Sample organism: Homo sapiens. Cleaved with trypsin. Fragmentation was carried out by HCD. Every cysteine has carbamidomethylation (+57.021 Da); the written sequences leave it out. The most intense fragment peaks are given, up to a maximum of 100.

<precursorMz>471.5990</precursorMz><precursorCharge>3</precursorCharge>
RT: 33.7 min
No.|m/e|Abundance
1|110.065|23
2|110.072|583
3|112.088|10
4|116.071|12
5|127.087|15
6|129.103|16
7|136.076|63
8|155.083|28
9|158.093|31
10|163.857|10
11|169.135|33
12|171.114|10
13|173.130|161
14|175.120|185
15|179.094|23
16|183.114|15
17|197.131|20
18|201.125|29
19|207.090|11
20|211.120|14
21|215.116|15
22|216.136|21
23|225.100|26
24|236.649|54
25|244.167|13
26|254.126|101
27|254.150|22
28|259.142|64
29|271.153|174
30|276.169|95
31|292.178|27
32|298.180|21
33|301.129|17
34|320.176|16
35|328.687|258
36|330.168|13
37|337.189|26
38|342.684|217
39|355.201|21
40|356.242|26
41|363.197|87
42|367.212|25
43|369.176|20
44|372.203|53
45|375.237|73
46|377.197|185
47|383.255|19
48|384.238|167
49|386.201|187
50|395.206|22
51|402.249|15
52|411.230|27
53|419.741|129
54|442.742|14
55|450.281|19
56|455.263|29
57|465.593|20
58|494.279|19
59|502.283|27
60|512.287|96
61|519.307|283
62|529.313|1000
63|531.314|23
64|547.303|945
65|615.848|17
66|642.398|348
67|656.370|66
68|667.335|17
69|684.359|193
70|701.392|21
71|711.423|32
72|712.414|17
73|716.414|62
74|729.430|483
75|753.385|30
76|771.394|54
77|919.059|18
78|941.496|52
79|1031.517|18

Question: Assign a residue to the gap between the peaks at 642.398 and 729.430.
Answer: With a residue mass of 87.032, serine (S) matches the gap of 87.032.

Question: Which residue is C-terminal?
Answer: R = arginine.

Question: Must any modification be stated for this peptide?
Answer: No modifications to list.

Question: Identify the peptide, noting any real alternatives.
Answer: NRLYHSLGPVTR (99%)

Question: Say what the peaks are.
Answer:
529.313  y5
547.303  b4
110.072  Imm-H
729.430  y7
642.398  y6
519.307  a4
342.684  b5++
684.359  b5
386.201  b6++
175.120  y1
377.197  b6-H2O++
271.153  b2
384.238  b3
173.130  internal SL-CO
254.126  b2-NH3
512.287  y5-NH3
276.169  y2
375.237  y3
656.370  a5
259.142  y2-NH3
136.076  Imm-Y
236.649  y4++
771.394  b6
941.496  b8
169.135  internal PV-CO
711.423  y7-H2O
158.093  y1-NH3
753.385  b6-H2O
201.125  internal SL
455.263  y4-NH3
155.083  internal GP
356.242  a3
225.100  internal HS
367.212  b3-NH3
254.150  internal GPV
395.206  internal HSLG
355.201  internal SLGP
298.180  internal PVT
465.593  precursor-H2O+++
197.131  internal PV
301.129  internal YH
667.335  b5-NH3
183.114  internal SL-H2O
127.087  internal GP-CO
442.742  b7++
207.090  internal HS-H2O
112.088  Imm-R-NH3
171.114  internal LG

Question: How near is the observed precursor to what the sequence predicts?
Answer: The m/z should be 471.5968 in theory, so the error is +4.8 ppm.